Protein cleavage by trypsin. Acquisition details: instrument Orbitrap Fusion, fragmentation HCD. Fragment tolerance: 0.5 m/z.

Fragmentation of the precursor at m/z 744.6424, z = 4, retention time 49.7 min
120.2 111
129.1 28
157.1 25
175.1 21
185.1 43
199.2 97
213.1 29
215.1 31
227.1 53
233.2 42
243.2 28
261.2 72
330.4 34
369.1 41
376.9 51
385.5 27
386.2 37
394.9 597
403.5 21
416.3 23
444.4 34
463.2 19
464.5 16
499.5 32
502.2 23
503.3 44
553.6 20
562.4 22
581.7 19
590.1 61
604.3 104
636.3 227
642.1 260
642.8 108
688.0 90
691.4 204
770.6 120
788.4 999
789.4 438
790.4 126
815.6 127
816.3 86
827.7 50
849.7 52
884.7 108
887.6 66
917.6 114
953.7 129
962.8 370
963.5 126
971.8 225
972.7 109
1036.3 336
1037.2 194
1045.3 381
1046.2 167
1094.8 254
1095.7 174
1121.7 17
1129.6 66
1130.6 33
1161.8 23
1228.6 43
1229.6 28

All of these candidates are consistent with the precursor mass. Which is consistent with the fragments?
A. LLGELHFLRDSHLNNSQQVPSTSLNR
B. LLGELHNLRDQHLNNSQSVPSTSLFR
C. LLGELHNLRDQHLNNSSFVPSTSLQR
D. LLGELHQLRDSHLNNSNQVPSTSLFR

Final answer: C, LLGELHNLRDQHLNNSSFVPSTSLQR. Matching b and y ions: 5 for A, 13 for B, 22 for C and 8 for D.

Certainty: very strong, 99%
Fragment matches:
mz,ion
175.1,y1
416.3,y3
503.3,y4
604.3,y5
691.4,y6
788.4,y7
394.9,y7^2
887.6,y8
444.4,y8^2
1121.7,y10
227.1,b2
1161.8,b10
770.6,b13^2
827.7,b14^2
884.7,b15^2
971.8,b17^2
1045.3,b18^2
1094.8,b19^2
157.1,y1-H2O
962.8,b17-H2O^2
1036.3,b18-H2O^2
199.2,a2
120.2,immonium F
789.4,y7 isotope